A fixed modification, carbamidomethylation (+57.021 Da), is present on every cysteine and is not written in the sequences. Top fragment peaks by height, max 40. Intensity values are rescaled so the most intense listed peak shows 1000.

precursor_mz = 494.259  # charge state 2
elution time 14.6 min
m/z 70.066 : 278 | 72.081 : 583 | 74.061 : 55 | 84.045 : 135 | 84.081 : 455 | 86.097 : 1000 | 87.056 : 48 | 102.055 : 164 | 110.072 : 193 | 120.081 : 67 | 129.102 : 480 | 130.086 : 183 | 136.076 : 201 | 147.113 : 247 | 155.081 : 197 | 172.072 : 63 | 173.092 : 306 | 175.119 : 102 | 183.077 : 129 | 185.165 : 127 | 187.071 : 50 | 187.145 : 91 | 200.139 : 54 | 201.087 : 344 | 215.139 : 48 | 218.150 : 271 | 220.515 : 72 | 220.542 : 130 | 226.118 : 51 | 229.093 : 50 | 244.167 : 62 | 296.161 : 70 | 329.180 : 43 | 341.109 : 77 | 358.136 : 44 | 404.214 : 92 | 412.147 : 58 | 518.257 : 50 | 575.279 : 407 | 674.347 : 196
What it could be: {"EALVGNGEAK": 0.99}
Mods: none
Monoisotopic mass: 986.5033 Da
Share of listed intensity explained: 75%
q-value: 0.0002
Taxon: Plasmodium falciparum
Order taken from the database: E1-A2, G7-E8
Labelled peaks: 72.081: V immonium; 84.045: E-18 immonium; 84.081: K-17 immonium; 86.097: L/I immonium; 87.056: N immonium; 102.055: a1; 129.102: y1-18; 130.086: y1-17; 147.113: y1; 172.072: int GN; 173.092: a2; 183.077: b2-18; 187.071: int GE; 200.139: y2-18; 201.087: b2; 218.150: y2; 229.093: int GNG; 296.161: b3-18; 329.180: y3-18; 358.136: int GNGE; 404.214: y4; 518.257: y5; 575.279: y6; 674.347: y7

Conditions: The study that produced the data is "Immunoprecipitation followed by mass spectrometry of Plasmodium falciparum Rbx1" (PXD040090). The sample is from Plasmodium falciparum 3D7. Conditions of this sample: genotype: episomal PfRbx1-myc expression; treatment: Myc-Trap immunoprecipitation; extract: anti-Myc immunoprecipitate eluate. enzyme=trypsin. Instrument: Q Exactive HF, HCD.